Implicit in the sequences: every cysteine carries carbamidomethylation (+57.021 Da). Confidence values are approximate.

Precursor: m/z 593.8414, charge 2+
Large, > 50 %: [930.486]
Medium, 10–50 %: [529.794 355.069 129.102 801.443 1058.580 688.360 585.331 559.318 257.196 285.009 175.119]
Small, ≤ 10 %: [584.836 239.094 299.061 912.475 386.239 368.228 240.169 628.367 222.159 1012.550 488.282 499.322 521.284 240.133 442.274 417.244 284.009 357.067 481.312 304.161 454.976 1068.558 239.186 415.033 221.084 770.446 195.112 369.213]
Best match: KKEIEAAIER
Probability: 99%
Other possibilities: none
Modifications: none | Chemical formula: C51H91N15O17 | Theoretical neutral mass: 1185.6717 Da | Explained intensity: 72% | Bond coverage: 9 of 9 | Protein's organism: Homo sapiens | Precursor neutral mass: 1185.668 Da | Order not fixed by the main ion series: none
Fragment matches:
175.119: y(1)+
239.186: b(2)-H2O+
240.169: b(2)-NH3+
257.196: b(2)+
304.161: y(2)+
368.228: b(3)-H2O+
369.213: b(3)-NH3+
386.239: b(3)+
417.244: y(3)+
481.312: b(4)-H2O+
488.282: y(4)+
499.322: b(4)+
521.284: y(9)-NH3++
529.794: y(9)++
559.318: y(5)+
584.836: precursor-H2O++
585.331: precursor-NH3++
628.367: b(5)+
688.360: y(6)+
801.443: y(7)+
912.475: y(8)-H2O+
930.486: y(8)+
1058.580: y(9)+

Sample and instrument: The specimen is from Homo sapiens. The proteins were cleaved with trypsin. Fragmentation was carried out by HCD.